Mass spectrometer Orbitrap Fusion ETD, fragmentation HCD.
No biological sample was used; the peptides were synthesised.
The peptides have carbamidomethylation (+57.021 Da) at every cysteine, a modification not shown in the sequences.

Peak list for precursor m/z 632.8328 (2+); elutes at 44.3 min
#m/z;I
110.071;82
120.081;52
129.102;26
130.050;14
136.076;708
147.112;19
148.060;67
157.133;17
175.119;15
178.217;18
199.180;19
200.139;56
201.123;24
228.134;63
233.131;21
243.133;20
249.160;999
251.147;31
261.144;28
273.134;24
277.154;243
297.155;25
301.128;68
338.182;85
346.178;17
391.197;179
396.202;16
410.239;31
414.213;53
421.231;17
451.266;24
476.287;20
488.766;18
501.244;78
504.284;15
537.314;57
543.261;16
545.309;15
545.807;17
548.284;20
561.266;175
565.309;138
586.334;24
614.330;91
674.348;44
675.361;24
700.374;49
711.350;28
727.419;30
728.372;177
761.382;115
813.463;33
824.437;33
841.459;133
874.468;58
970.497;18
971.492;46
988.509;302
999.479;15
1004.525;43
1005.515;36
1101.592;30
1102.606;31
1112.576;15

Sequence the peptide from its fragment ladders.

The precursor's neutral mass is 1263.651 Da, given m/z 632.8328 and charge 2+.

y ions: C-terminus first, starting mass water plus a proton (19.018):
y1 148.060: +129.042 = E
y2 261.144: +113.084 = L/I
y4 561.266: +300.122 = possibly H + Y, or N + W
y5 674.348: +113.082 = L/I
y6 761.382: +87.034 = S
y7 874.468: +113.086 = L/I
y8 988.509: +114.041 = N
y9 1101.592: +113.083 = L/I
What remains between the final y ion and the whole peptide (MH+)? 163.07 = Y

The b series is read from the N-terminus and starts from a proton (1.007):
b2 277.154: +276.147 = possibly L/I + Y
b3 391.197: +114.043 = N
b4 504.284: +113.087 = L/I
b? 841.459: +337.175 = a gap, not read here
b? 1004.525: +163.066 = Y
Whole peptide (MH+, less water) minus the last b ion: 242.12 = possibly E + L/I, or K + N

b 841.459 plus y 561.266 differs from the neutral mass plus two protons by 137.06 = H

The sequence assigned to this spectrum is YINLSLHYLE, and its computed mass is 1263.650 Da. Telling L from I takes more than these masses.

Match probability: 0.99
Fragment ions: 249.160 a2, 136.076 Y immonium, 988.509 y8, 277.154 b2, 391.197 b3, 561.266 y4, 841.459 b7, 761.382 y6, 338.182 internal-SLH, 110.071 H immonium, 501.244 internal-SLHY, 301.128 internal-HY, 148.060 y1, 228.134 internal-IN, 874.468 y7, 200.139 internal-IN-CO, 414.213 internal-LHY, 674.348 y5, 1004.525 b8, 1005.515 b8 iso1, 824.437 b7-NH3, 813.463 a7, 1102.606 y9 iso1, 251.147 internal-LH, 1101.592 y9, 261.144 y2, 201.123 internal-LS, 273.134 internal-HY-CO, 451.266 internal-LSLH, 675.361 y5 iso1, 243.133 y2-H2O, 476.287 a4, 970.497 y8-H2O, 421.231 b7++, 543.261 y4-H2O, 504.284 b4, 130.050 y1-H2O